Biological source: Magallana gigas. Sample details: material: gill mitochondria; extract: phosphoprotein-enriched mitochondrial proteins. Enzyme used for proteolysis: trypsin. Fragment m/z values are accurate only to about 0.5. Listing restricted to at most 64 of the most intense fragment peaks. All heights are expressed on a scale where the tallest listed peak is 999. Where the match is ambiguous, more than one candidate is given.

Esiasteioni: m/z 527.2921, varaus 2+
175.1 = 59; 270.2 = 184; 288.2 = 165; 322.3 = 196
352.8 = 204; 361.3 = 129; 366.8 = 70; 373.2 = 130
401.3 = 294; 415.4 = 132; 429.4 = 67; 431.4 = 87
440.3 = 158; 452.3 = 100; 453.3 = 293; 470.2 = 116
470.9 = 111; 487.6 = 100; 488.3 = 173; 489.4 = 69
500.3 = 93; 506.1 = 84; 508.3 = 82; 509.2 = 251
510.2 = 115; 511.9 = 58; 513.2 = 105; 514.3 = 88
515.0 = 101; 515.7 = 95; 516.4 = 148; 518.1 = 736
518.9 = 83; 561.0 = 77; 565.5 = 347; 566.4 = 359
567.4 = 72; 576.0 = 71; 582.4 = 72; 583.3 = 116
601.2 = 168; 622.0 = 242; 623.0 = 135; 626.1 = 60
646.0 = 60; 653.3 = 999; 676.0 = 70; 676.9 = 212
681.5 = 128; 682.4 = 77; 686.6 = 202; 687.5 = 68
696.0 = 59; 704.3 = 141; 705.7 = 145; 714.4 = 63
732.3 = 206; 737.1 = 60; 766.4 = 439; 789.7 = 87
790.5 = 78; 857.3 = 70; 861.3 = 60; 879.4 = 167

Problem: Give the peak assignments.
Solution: [(322.3, "y2"), (453.3, "y3"), (566.4, "y4"), (653.3, "y5"), (766.4, "y6"), (440.3, "y7²⁺"), (288.2, "b3"), (401.3, "b4"), (488.3, "b5"), (601.2, "b6"), (732.3, "b7"), (270.2, "b3-H2O"), (470.2, "b5-H2O"), (583.3, "b6-H2O"), (714.4, "b7-H2O"), (879.4, "y7 or b8"), (518.1, "precursor-H2O²⁺"), (489.4, "b5 13C"), (567.4, "y4 13C")]

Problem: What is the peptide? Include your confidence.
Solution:
  SSLISLMFR (confidence 0.99)

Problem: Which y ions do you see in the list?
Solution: y2, y3, y4, y5, y6 and y7.

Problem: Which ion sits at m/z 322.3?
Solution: m/z 322.3 represents y2, namely the last 2 residues (FR), charge 1+.

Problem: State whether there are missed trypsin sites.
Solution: It has none.